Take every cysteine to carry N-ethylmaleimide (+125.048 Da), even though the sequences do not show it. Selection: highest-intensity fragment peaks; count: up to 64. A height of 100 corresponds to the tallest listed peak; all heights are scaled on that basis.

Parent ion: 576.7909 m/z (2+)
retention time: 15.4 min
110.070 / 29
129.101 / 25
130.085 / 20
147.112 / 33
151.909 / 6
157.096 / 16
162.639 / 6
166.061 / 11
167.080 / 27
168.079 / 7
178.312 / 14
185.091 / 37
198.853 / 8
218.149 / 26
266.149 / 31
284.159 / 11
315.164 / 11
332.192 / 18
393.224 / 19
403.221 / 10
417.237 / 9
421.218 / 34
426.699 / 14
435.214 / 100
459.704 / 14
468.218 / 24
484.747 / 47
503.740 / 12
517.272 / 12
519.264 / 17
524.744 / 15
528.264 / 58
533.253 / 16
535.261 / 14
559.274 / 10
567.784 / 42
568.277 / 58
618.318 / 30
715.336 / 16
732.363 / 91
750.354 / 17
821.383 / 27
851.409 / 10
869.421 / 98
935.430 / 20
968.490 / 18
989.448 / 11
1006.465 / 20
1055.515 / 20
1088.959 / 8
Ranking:
#1 PSVHNTNANAK: 99%
Modifications: none; Explained intensity: 90%; Bonds covered: 10 of 10; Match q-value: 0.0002; Precursor neutral mass: 1151.567 Da; Cleavage: one end was not made by the enzyme
Assignments:
110.070 / 29 <imm H>
129.101 / 25 <y1-H2O>
130.085 / 20 <y1-NH3>
147.112 / 33 <y1>
151.909 / 6 <?>
157.096 / 16 <a2>
162.639 / 6 <?>
166.061 / 11 <?>
167.080 / 27 <b2-H2O>
168.079 / 7 <?>
178.312 / 14 <?>
185.091 / 37 <b2>
198.853 / 8 <?>
218.149 / 26 <y2>
266.149 / 31 <b3-H2O>
284.159 / 11 <b3>
315.164 / 11 <y3-NH3>
332.192 / 18 <y3>
393.224 / 19 <a4>
403.221 / 10 <?>
417.237 / 9 <?>
421.218 / 34 <b4>
426.699 / 14 <y8-NH3(2+)>
435.214 / 100 <y8(2+)>
459.704 / 14 <b9-NH3(2+)>
468.218 / 24 <b9(2+)>
484.747 / 47 <y9(2+)>
503.740 / 12 <b10(2+)>
517.272 / 12 <y5>
519.264 / 17 <y10-H2O(2+)>
524.744 / 15 <?>
528.264 / 58 <y10(2+)>
533.253 / 16 <?>
535.261 / 14 <b5>
559.274 / 10 <?>
567.784 / 42 <precursor-H2O(2+)>
568.277 / 58 <precursor-NH3(2+)>
618.318 / 30 <y6>
715.336 / 16 <y7-NH3>
732.363 / 91 <y7>
750.354 / 17 <b7>
821.383 / 27 <b8>
851.409 / 10 <y8-H2O>
869.421 / 98 <y8>
935.430 / 20 <b9>
968.490 / 18 <y9>
989.448 / 11 <b10-NH3>
1006.465 / 20 <b10>
1055.515 / 20 <y10>
1088.959 / 8 <?>

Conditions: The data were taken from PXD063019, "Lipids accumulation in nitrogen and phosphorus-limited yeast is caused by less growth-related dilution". Species in the dataset: Yarrowia lipolytica and Rhodotorula toruloides. Experimental condition: strain: IFO0880; material: cells; method: label-free data-dependent acquisition, Orbitrap Fusion Lumos. The proteins had been digested by trypsin. Ions fragmented via HCD.